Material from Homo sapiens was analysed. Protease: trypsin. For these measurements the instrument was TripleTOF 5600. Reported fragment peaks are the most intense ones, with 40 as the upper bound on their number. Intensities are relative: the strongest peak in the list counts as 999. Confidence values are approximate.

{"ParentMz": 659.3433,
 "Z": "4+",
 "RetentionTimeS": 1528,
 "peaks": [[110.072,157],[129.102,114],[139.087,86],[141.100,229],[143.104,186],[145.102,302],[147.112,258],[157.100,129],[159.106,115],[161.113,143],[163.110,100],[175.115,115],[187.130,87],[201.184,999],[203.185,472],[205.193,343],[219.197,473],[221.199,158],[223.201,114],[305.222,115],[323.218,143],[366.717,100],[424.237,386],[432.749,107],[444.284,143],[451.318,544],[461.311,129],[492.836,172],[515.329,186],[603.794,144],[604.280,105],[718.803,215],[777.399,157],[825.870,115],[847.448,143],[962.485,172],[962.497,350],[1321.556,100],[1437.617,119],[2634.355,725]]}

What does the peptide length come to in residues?
Peptide length = 15 residues.

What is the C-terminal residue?
K = lysine.

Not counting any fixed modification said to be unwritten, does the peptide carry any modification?
The answer is yes: an iTRAQ 8-plex tag on the N-terminus, an iTRAQ 8-plex tag on K14 and an iTRAQ 8-plex tag on K15.

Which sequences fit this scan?
1) [iTRAQ8plex]-RAAEDDEDDDVDTK[iTRAQ8plex]K[iTRAQ8plex] [high, 99%]

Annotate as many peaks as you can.
366.72 [b4^2+] | 424.24 [b5^2+] | 451.32 [y1] | 461.31 [b1] | 492.84 [y3^2+] | 515.33 [b2-17] | 718.80 [b10^2+] | 825.87 [b12^2+] | 847.45 [b5] | 962.49 [b6] | 1321.56 [b9] | 2634.36 [precursor]

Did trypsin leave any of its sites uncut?
The count is 2, after R1 and K14.

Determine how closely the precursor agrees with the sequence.
The error is -4.1 ppm, given a calculated m/z of 659.3460.